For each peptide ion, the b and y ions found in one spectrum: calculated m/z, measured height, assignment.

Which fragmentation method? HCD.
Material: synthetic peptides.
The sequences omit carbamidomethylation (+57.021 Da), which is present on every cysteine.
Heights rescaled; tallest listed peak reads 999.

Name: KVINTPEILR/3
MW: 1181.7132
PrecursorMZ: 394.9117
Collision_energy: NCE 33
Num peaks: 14
175.119 559 y_1
228.171 100 b_2
288.203 440 y_2
314.195 450 y_5++
327.203 60 b_6++
341.255 200 b_3
401.287 859 y_3
455.298 140 b_4
530.330 919 y_4
556.345 130 b_5
627.382 999 y_5
728.430 10 y_6
782.441 20 b_7
842.473 10 y_7

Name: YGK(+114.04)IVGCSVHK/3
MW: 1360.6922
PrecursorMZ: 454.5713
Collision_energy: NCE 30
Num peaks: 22
147.113 90 y_1
221.092 80 b_2
232.119 20 b_3++
235.640 20 y_4++
284.172 300 y_2
288.661 10 b_4++
315.655 60 y_5++
344.166 120 y_6++
383.240 60 y_3
393.700 90 y_7++
450.242 40 y_8++
463.230 270 b_3
470.272 240 y_4
571.311 190 y_9++
576.314 310 b_4
599.822 110 y_10++
630.303 180 y_5
675.382 60 b_5
687.324 999 y_6
732.404 20 b_6
786.393 390 y_7
899.477 170 y_8

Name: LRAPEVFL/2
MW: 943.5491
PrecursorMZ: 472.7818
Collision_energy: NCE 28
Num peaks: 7
132.102 170 y_1
279.170 290 y_2
284.166 20 b_5++
341.230 40 b_3
567.325 500 b_5
666.393 999 b_6
813.462 310 b_7

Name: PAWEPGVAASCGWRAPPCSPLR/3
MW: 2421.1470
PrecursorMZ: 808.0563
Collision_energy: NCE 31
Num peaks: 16
169.097 120 b_2
175.119 50 y_1
355.176 120 b_3
484.219 170 b_4
729.371 10 y_6
772.366 20 y_13++
808.399 579 b_8
826.424 30 y_7
843.404 100 y_15++
892.938 20 y_16++
897.461 10 y_8
921.449 70 y_17++
969.975 999 y_18++
1034.496 150 y_19++
1127.536 120 y_20++
1163.054 60 y_21++

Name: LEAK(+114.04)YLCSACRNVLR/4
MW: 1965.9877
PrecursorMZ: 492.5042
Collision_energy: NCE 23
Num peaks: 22
175.119 20 y_1
243.134 240 b_2
278.658 10 b_4++
314.171 40 b_3
360.190 30 b_5++
379.187 50 y_9+++
409.227 20 y_6++
416.732 70 b_6++
416.882 70 y_10+++
444.745 70 y_7++
471.236 20 y_11+++
488.261 549 y_8++
496.747 30 b_7++
551.949 90 y_12+++
556.309 30 b_4
568.277 999 y_9++
575.628 799 y_13+++
618.642 190 y_14+++
624.819 220 y_10++
706.350 200 y_11++
719.372 90 b_5
832.456 50 b_6

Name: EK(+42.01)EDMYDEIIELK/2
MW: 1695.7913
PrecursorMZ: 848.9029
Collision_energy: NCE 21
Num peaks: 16
147.113 240 y_1
260.197 370 y_2
300.155 440 b_2
389.239 699 y_3
429.198 210 b_3
502.324 400 y_4
615.408 190 y_5
675.265 60 b_5
744.450 200 y_6
859.477 659 y_7
1022.540 999 y_8
1153.581 390 y_9
1195.482 100 b_9
1268.608 759 y_10
1308.566 70 b_10
1397.651 829 y_11

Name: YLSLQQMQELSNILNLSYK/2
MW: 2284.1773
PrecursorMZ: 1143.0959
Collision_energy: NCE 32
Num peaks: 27
147.113 250 y_1
277.155 719 b_2
310.176 390 y_2
364.187 839 b_3
397.208 999 y_3
477.271 90 b_4
510.292 490 y_4
605.329 200 b_5
624.335 949 y_5
733.388 180 b_6
737.419 859 y_6
850.503 230 y_7
864.428 130 b_7
904.964 20 y_15++
964.546 350 y_8
992.487 60 b_8
1051.578 859 y_9
1121.530 90 b_9
1164.662 549 y_10
1234.614 40 b_10
1293.705 519 y_11
1421.763 480 y_12
1435.689 10 b_12
1548.773 40 b_13
1552.804 529 y_13
1680.863 260 y_14
1808.921 110 y_15

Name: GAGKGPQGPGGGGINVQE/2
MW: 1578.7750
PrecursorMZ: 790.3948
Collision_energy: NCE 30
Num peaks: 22
129.066 42 b_2
276.119 999 y_2
314.182 125 b_4
371.204 166 b_5
375.187 194 y_3
468.257 208 b_6
546.283 83 b_14++
596.315 527 b_7
603.305 389 b_15++
652.839 500 b_16++
653.337 583 b_8
716.868 180 b_17++
726.365 83 y_16++
864.432 139 b_11
921.454 111 b_12
927.453 208 y_10
978.475 153 b_13
984.474 319 y_11
1091.559 430 b_14
1205.602 500 b_15
1266.607 153 y_14
1304.671 638 b_16

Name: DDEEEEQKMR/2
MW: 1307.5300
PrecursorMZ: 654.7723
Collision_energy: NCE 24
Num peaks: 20
175.119 180 y_1
231.061 220 b_2
306.159 230 y_2
360.104 280 b_3
410.703 40 y_6++
434.254 190 y_3
475.224 270 y_7++
489.146 190 b_4
539.745 999 y_8++
562.313 270 y_4
597.259 659 y_9++
618.189 110 b_5
691.356 380 y_5
747.232 100 b_6
820.398 460 y_6
875.290 30 b_7
949.441 310 y_7
1003.385 20 b_8
1078.483 80 y_8
1134.426 110 b_9

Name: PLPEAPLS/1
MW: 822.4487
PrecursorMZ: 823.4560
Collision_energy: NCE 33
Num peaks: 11
211.144 629 b_2
219.134 70 y_2
308.197 60 b_3
316.187 999 y_3
387.224 410 y_4
437.239 270 b_4
508.277 569 b_5
605.329 60 b_6
613.319 669 y_6
718.413 40 b_7
726.403 60 y_7

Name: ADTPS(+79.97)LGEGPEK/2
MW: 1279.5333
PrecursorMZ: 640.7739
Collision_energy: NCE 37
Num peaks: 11
147.113 390 y_1
187.071 629 b_2
276.155 80 y_2
288.119 150 b_3
373.208 370 y_3
430.230 999 y_4
497.218 420 y_9++
547.742 80 y_10++
559.272 230 y_5
616.294 999 y_6
729.378 370 y_7

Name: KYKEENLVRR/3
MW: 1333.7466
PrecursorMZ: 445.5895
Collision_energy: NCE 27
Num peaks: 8
175.119 40 y_1
292.166 30 b_2
329.211 30 y_5++
393.733 40 y_6++
458.254 80 y_7++
522.301 500 y_8++
580.825 10 b_9++
603.833 999 y_9++